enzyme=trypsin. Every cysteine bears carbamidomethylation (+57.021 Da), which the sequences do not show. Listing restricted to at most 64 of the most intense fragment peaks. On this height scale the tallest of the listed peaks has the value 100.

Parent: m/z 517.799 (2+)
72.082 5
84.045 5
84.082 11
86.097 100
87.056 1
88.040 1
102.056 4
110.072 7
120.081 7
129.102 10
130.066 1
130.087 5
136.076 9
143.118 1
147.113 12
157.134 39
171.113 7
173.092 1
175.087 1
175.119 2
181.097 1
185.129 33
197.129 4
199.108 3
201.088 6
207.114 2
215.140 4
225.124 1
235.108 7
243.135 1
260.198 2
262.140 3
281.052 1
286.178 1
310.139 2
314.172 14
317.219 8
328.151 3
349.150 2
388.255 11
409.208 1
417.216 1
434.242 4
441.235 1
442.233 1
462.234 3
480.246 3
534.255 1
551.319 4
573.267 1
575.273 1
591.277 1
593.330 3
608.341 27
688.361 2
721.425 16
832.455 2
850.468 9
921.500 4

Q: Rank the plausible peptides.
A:
1) IAELGYAGLK [near certain]

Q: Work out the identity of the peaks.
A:
86.097,Imm-L/I
157.134,a2
185.129,b2
608.341,y6
721.425,y7
314.172,b3
147.113,y1
84.082,Imm-K-NH3
388.255,y4
129.102,y1-H2O
136.076,Imm-Y
850.468,y8
317.219,y3
235.108,YA internal
171.113,LG internal
201.088,AE internal
84.045,Imm-E-H2O
130.087,y1-NH3
921.500,y9
215.140,EL-CO internal
551.319,y5
102.056,Imm-E
832.455,y8-H2O
260.198,y2
207.114,YA-CO internal
349.150,GYAG internal
243.135,EL internal
173.092,AE-CO internal
143.118,LG-CO internal
225.124,EL-H2O internal
286.178,a3

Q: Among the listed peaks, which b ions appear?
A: b2 and b3.

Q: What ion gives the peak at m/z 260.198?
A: The peak at m/z 260.198 belongs to y2, i.e. the last 2 residues (LK), charge 1+.